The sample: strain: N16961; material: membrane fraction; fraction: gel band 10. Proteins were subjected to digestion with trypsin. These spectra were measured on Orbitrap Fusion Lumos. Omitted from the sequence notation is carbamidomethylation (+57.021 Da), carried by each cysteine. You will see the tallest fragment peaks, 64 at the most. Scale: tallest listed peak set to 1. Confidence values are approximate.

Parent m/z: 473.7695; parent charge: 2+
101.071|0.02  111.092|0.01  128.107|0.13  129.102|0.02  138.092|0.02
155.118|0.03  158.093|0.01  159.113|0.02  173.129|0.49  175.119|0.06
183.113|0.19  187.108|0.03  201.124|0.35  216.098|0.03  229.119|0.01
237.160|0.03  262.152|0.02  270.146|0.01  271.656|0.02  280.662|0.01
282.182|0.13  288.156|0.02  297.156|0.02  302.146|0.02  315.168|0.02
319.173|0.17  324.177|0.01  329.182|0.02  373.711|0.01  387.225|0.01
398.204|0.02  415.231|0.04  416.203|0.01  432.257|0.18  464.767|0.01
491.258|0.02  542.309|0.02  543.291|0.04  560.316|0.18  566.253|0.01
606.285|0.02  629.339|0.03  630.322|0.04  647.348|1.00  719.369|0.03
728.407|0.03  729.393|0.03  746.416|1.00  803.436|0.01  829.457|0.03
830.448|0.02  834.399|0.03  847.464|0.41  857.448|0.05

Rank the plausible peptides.
VTVSQLGSR, 99%

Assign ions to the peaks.
y6 = 647.35, y7 = 746.42, a2 = 173.13, y8 = 847.46, b2 = 201.12, b2-H2O = 183.11, y5 = 560.32, y4 = 432.26, y3 = 319.17, b3-H2O = 282.18, y1 = 175.12, y4-NH3 = 415.23, y6-NH3 = 630.32, y5-NH3 = 543.29, internal SQ = 216.10, internal VS = 187.11, y7-H2O = 728.41, y6-H2O = 629.34, y8-H2O = 829.46, y7-NH3 = 729.39, y2 = 262.15, internal VSQ = 315.17, Q immonium = 101.07, internal VSQ-H2O = 297.16, internal TVS = 288.16, internal VS-CO = 159.11, y5-H2O^2 = 271.66, y3-NH3 = 302.15, internal SQL = 329.18, y5-H2O = 542.31, y7^2 = 373.71, b4 = 387.23, y5^2 = 280.66, y6^2 = 324.18, parent-H2O^2 = 464.77, y1-NH3 = 158.09, internal TVS-H2O = 270.15

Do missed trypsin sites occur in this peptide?
Missed cleavages: none.

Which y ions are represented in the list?
y1, y2, y3, y4, y5, y6, y7 and y8.

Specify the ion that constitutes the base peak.
mz=647.348; ion=y6; description=the last 6 residues (SQLGSR), charge 1+

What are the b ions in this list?
b2 and b4.